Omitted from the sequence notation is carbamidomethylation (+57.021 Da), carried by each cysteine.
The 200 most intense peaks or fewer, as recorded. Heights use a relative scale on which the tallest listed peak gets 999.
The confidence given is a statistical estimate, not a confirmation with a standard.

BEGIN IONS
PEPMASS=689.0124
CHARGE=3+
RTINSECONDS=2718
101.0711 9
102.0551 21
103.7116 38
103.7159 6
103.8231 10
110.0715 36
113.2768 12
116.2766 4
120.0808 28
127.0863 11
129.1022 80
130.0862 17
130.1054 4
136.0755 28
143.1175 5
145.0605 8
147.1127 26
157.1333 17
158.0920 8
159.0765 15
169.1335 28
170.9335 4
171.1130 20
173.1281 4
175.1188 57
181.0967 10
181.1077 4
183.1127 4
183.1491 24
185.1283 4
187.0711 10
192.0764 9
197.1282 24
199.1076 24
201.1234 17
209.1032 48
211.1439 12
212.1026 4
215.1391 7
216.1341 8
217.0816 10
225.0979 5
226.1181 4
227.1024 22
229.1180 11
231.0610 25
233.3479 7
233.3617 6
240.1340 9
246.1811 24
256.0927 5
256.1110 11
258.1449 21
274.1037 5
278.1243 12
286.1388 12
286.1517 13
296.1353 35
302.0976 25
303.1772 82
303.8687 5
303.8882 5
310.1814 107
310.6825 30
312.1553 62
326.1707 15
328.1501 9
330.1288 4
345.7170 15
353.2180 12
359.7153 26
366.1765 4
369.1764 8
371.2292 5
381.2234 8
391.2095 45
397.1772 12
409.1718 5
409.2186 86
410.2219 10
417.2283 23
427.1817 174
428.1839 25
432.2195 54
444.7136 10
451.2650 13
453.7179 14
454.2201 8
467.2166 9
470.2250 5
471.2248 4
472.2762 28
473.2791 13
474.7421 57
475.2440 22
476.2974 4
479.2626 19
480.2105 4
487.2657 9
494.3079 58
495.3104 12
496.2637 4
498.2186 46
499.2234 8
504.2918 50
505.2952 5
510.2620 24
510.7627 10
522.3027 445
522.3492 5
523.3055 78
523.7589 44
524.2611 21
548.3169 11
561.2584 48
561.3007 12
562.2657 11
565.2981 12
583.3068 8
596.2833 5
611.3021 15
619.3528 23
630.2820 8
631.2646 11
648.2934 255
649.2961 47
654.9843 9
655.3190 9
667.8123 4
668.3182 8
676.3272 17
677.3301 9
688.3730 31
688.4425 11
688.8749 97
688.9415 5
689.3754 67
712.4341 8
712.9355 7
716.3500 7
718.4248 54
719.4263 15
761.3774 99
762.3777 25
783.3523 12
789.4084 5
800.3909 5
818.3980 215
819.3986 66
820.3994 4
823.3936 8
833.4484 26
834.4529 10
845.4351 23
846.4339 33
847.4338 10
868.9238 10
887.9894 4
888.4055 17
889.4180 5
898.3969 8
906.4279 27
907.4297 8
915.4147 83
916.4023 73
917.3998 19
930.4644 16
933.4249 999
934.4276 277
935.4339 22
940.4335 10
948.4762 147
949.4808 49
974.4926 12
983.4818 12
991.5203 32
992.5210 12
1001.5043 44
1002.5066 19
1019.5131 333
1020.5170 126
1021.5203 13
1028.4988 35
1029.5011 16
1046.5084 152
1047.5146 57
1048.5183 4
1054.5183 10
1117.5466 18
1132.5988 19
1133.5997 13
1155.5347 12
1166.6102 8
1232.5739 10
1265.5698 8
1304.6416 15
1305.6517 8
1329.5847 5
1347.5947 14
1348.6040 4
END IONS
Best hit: AHSLLPVDDAIN(deam)GLSEEQR
Confidence: almost certain
Mods: deamidation on N12
Chemical formula: C87H141N25O33
Theoretical neutral mass: 2064.0124 Da
Mass error: +1.5 ppm
Matched intensity: 82%
Bonds covered: 17 of 18
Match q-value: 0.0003
From protein: Isovaleryl-CoA dehydrogenase, mitochondrial (IVD, P26440)
Location: 32-50
Species: Homo sapiens
Order taken from the database: A1-H2
Marked peaks:
101.07 immonium Q
102.06 immonium E
110.07 immonium H
143.12 internal GL-CO
157.13 internal AI-CO
158.09 y1-NH3
159.08 internal DA-CO
169.13 internal PV-CO
171.11 internal GL
173.13 internal SL-CO
175.12 y1
181.11 a2
183.11 internal SL-H2O
183.15 internal LP-CO
185.13 internal AI
187.07 internal DA
197.13 internal PV
201.12 internal SL
209.10 b2
211.14 internal LP
217.08 internal SE
225.10 internal HS
229.12 internal IN(deam)
231.06 internal DD
240.13 internal GLS-H2O
258.14 internal GLS
278.12 b3-H2O
286.14 internal IN(deam)G
286.15 y2-NH3
296.14 b3
302.10 internal DDA
303.18 y2
310.18 b6²⁺
310.68 b6²⁺+i
312.16 internal PVD
330.13 internal VDD
359.72 b7²⁺
381.22 a4
391.21 b4-H2O
409.22 b4
410.22 b4+i
417.23 b8²⁺
427.18 internal PVDD
428.18 internal PVDD+i
432.22 y3
451.27 internal HSLL
467.22 y8²⁺
474.74 b9²⁺
475.24 b9²⁺+i
494.31 a5
495.31 a5+i
498.22 internal PVDDA
499.22 internal PVDDA+i
504.29 b5-H2O
505.30 b5-H2O+i
510.26 b10²⁺
510.76 b10²⁺+i
522.30 b5
523.31 b5+i
523.76 y9²⁺
524.26 y9²⁺+i
561.26 y4
562.27 y4+i
611.30 internal PVDDAI
619.35 b6
630.28 y5-H2O
631.26 y5-NH3
648.29 y5
649.30 y5+i
718.42 b7
719.43 b7+i
761.38 y6
762.38 y6+i
800.39 y7-H2O
818.40 y7
819.40 y7+i
820.40 y7+2i
833.45 b8
834.45 b8+i
915.41 y8-H2O
916.40 y8-NH3
917.40 y8-NH3+i
930.46 b9-H2O
933.42 y8
934.43 y8+i
935.43 y8+2i
948.48 b9
949.48 b9+i
991.52 a10
992.52 a10+i
1001.50 b10-H2O
1002.51 b10-H2O+i
1019.51 b10
1020.52 b10+i
1021.52 b10+2i
1028.50 y9-H2O
1029.50 y9-H2O+i
1046.51 y9
1047.51 y9+i
1048.52 y9+2i
1117.55 y10
1132.60 b11
1133.60 b11+i
1232.57 y11
1304.64 b13
1305.65 b13+i
1329.58 y12-H2O
1347.59 y12
1348.60 y12+i

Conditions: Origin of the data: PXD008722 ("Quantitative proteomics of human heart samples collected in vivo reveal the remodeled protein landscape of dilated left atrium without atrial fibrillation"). The specimen is from Homo sapiens. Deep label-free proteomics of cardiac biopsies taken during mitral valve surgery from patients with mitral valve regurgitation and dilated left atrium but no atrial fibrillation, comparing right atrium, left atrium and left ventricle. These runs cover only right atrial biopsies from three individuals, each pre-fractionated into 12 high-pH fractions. Tissue homogenized, TCA precipitated, reduced/alkylated, Lys-C/trypsin in-solution digest, C18 SepPak desalting, high-pH reversed-phase prefractionation into 12 fractions; nano-LC C18 1 h gradient, Q Exactive HF, positive ESI, data-dependent Top12 HCD. Conditions of this sample: material: right atrium biopsy; clinical group: mitral valve regurgitation; fraction: 10. Peptides were produced with trypsin as the protease. The data were collected using HCD fragmentation.